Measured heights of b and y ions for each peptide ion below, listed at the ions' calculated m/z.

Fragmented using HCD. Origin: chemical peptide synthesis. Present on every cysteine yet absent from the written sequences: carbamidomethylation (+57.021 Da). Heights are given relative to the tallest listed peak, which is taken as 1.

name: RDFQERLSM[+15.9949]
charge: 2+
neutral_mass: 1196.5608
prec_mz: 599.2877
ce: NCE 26
mz: [166.053,253.085,272.135,416.707,516.765,522.270,676.305,926.440,1041.467]
intensity: [0.47,0.52,0.85,0.61,1.00,0.40,0.43,0.92,0.40]
annotation: ["y1","y2","b2","b6²⁺","b8²⁺","y4","b5","y7","y8"]

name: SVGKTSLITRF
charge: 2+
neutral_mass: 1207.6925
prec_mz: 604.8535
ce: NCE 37
mz: [166.086,187.108,244.129,322.187,372.224,423.235,473.272,483.293,511.803,536.319,560.304,561.338,649.403,736.435,837.483,965.578,1022.599]
intensity: [0.09,0.13,0.03,0.04,0.02,0.09,0.05,0.04,0.05,0.18,0.01,0.02,0.16,0.54,1.00,0.09,0.52]
annotation: ["y1","b2","b3","y2","b4","y3","b5","y8²⁺","y9²⁺","y4","b6","y10²⁺","y5","y6","y7","y8","y9"]

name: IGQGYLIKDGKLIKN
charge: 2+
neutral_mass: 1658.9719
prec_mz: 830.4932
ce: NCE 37
mz: [133.061,171.113,261.156,299.171,356.193,374.240,487.324,519.256,587.335,632.340,643.877,672.440,700.419,745.424,745.440,773.951,787.467,915.562,1028.646,1141.730,1173.663,1286.747,1304.794,1361.815,1399.831]
intensity: [0.06,0.15,1.00,0.21,0.18,0.12,0.04,0.20,0.41,0.15,0.09,0.18,0.07,0.09,0.09,0.06,0.13,0.31,0.21,0.14,0.13,0.16,0.04,0.07,0.09]
annotation: ["y1","b2","y2","b3","b4","y3","y4","b5","b11²⁺","b6","b12²⁺","y6","b13²⁺","b7","y13²⁺","y14²⁺","y7","y8","y9","y10","b11","b12","y11","y12","b13"]